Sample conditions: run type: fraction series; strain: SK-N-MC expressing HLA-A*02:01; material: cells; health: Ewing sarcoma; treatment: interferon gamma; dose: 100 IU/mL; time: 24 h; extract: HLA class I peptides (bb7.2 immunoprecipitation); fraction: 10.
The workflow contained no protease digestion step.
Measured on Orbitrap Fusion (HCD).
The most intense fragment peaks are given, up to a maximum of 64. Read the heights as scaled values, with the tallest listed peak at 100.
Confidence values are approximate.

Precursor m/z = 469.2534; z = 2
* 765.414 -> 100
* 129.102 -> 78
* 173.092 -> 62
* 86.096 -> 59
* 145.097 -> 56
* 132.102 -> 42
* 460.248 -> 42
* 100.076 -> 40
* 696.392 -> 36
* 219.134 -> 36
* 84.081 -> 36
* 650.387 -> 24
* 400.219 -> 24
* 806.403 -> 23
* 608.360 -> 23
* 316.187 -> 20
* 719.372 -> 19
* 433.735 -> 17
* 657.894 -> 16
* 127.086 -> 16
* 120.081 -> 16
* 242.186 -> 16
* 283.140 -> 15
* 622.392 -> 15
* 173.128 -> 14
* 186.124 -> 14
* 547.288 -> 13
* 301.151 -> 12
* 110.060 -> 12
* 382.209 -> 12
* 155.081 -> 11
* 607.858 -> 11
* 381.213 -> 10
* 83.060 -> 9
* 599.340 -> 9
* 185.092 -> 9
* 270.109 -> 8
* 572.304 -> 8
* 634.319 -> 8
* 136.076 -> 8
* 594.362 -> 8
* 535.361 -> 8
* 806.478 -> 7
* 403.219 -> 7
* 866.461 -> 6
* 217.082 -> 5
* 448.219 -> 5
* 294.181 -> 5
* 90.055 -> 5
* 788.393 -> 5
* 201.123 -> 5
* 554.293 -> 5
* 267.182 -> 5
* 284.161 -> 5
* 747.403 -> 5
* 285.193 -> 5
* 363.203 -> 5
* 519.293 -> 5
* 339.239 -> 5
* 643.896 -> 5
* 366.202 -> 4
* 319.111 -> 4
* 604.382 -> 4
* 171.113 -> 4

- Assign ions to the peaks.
  y7 765.41; b2 173.09; imm. L/I 86.10; a2 145.10; y1 132.10; precursor-H2O(2+) 460.25; y2 219.13; imm. K-NH3 84.08; y6 650.39; int. DGKV 400.22; b8 806.40; b7 719.37; y8(2+) 433.74; imm. F 120.08; int. GK 186.12; int. DGK 301.15; b2-H2O 155.08; b3-H2O 270.11; b6 572.30; y8 866.46; int. TD 217.08; b8-H2O 788.39; y2-H2O 201.12; b6-H2O 554.29; y7-H2O 747.40; int. GKV 285.19; y3 366.20

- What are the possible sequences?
  ATDGKVFSI (prob. 99%)
Likely co-fragmented peptide: KIPPVSPSI/2 at m/z 469.29, with b2 242.19; y3 316.19; b3 339.24; y4 403.22; b5 535.36; y6 599.34; b6 622.39; y7 696.39; b8 806.48